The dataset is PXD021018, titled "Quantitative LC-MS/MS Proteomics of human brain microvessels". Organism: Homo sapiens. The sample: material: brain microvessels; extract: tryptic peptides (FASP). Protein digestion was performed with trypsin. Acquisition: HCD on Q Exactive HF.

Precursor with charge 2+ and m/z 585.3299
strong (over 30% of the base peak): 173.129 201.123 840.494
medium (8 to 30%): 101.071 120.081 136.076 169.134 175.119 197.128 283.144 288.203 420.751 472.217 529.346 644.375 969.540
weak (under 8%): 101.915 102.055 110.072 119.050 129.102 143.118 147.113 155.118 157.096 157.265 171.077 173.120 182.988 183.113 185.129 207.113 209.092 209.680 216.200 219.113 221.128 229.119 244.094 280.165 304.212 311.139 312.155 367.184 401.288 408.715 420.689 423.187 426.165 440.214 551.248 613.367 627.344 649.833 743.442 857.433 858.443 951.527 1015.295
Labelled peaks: 175.12: y1, 288.20: y2, 401.29: y3, 529.35: y4, 644.38: y5, 743.44: y6, 840.49: y7, 420.75: y7 2+, 969.54: y8, 201.12: b2, 627.34: y5-NH3, 951.53: y8-H2O, 183.11: b2-H2O, 312.16: b3-H2O, 173.13: a2, 169.13: internal PV-CO, 197.13: internal PV, 229.12: internal VE, 244.09: internal DQ, 440.21: internal PVDQ, 101.07: imm(Q), 102.06: imm(E)
Peptide candidates: {"TVEPVDQLLR": "99%"}
Formula: C51H88N14O17; Monoisotopic mass: 1168.6452 Da; Intensity explained: 69%; Cleavages seen: 8 of 9; Protein's organism: Homo sapiens; Measured neutral mass: 1168.645 Da